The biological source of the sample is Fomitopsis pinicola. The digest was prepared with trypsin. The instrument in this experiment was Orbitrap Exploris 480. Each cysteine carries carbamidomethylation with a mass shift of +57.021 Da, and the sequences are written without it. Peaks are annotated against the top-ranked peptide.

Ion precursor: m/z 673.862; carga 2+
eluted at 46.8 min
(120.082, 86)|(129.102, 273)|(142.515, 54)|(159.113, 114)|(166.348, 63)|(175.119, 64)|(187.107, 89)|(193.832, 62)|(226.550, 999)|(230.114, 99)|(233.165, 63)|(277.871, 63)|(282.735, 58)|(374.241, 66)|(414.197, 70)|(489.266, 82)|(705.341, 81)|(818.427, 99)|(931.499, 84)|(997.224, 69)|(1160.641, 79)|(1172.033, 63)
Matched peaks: 489.266 (y5) | 705.341 (y7) | 818.427 (y8) | 931.499 (y9) | 187.107 (b2) | 129.102 (y1-H2O) | 159.113 (a2)
First choice: SVTQLIESTGSPK, strong, 90%
Modifications: none
Molecular formula: C57H99N15O22
Calculated monoisotopic mass: 1345.7089 Da
Share of listed intensity explained: 30%
Bonds covered: 5 of 12
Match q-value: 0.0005
Protein match: LAA1-like C-terminal TPR repeats domain-containing protein (FOMPIDRAFT_101259, S8DW10)
Residues: 847-859
Measured neutral mass: 1345.709 Da